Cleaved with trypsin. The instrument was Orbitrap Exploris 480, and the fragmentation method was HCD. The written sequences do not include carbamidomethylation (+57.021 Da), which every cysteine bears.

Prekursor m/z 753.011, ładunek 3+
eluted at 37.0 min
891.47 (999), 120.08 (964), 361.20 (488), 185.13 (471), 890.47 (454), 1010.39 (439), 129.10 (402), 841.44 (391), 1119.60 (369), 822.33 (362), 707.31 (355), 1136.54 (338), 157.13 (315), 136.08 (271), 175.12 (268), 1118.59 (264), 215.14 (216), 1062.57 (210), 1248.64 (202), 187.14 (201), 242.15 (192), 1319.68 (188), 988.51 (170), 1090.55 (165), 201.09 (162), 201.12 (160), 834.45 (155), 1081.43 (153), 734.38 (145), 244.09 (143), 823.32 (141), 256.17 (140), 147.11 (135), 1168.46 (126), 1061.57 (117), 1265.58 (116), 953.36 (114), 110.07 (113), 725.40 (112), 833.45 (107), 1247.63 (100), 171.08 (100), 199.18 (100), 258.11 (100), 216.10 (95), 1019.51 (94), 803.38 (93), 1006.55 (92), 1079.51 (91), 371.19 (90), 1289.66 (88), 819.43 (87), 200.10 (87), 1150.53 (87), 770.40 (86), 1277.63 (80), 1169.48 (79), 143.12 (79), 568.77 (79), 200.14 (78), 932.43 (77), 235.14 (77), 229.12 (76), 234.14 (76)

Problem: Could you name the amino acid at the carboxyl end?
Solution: That is arginine (R).

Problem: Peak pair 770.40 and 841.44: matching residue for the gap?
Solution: They sit 71.04 apart, and that matches alanine (A) (residue mass 71.04).

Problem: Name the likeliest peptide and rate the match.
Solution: KAELGVDGAFTSAGMDGSSDWR
Match probability: 0.99

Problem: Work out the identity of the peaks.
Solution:
120.08  immonium F
361.20  y_2
1010.39  y_9
841.44  b_9
822.33  y_7
707.31  y_6
175.12  y_1
988.51  b_10
1081.43  y_10
244.09  int(DGA)
1168.46  y_11
953.36  y_8
1247.63  b_13
216.10  int(SAG)
371.19  int(AELG)
770.40  b_8
200.14  b_2

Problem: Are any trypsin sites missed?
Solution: 1, on the C-terminal side of K1.

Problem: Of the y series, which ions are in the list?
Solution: y1, y2, y6, y7, y8, y9, y10 and y11.